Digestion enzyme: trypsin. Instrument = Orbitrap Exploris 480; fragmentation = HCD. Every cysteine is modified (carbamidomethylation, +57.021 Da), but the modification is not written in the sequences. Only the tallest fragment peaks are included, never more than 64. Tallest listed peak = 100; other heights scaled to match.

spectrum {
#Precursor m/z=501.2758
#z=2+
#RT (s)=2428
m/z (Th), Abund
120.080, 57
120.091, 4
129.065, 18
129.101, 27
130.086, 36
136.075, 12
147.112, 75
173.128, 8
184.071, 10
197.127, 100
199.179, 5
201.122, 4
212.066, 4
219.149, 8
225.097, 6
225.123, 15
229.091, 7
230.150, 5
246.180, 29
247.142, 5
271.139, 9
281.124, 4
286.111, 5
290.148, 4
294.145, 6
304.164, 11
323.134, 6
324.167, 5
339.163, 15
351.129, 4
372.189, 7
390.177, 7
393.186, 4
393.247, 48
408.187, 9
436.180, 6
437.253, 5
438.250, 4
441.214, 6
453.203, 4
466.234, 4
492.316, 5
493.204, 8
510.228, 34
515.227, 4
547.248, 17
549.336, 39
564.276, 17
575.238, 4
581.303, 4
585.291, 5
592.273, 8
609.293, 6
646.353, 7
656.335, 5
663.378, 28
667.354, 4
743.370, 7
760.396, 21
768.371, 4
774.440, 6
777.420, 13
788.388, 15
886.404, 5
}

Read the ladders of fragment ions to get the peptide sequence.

From precursor m/z 501.2758 and charge 2+, the neutral mass comes to 1000.537 Da.

The y series is read from the C-terminus and starts from water plus a proton (19.018):
y1 147.112: +128.094 = K
y2 246.180: +99.068 = V
y3 393.247: +147.067 = F
y4 492.316: +99.069 = V
y5 549.336: +57.020 = G
y6 663.378: +114.042 = N
y7 777.420: +114.042 = N
Last y ion to whole peptide (MH+): 224.12 = residues left unassigned

b series, read from the N-terminus, starting from a proton (1.007):
b ion 225.123: +224.116 = residues left unassigned
b ion 339.163: +114.040 = N
b ion 453.203: +114.040 = N
b ion 510.228: +57.025 = G
b ion 609.293: +99.065 = V
(MH+ - H2O) less the final b ion: 374.24 = residues left unassigned

Together the steps give (224.116 Da)NNGVFVK, with each open stretch written as its mass.

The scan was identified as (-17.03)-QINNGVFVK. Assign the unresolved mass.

The gap of 224.116 is (-17.03)-QI, calculated 224.116.
Total: 1000.534 Da calculated, 1000.537 Da from the precursor.

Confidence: 99%
Assigned peaks:
mz,ion
197.127,a2
147.112,y1
120.080,immonium F
393.247,y3
549.336,y5
130.086,y1-NH3
510.228,b5
246.180,y2
663.378,y6
129.101,y1-H2O
760.396,y7-NH3
225.123,b2
339.163,b3
777.420,y7
304.164,GVF internal
271.139,NGV internal
219.149,VF-CO internal
493.204,b5-NH3
592.273,b6-NH3
646.353,y6-NH3
229.091,NN internal
436.180,b4-NH3
609.293,b6
492.316,y4
286.111,NNG internal
247.142,VF internal
453.203,b4
581.303,a6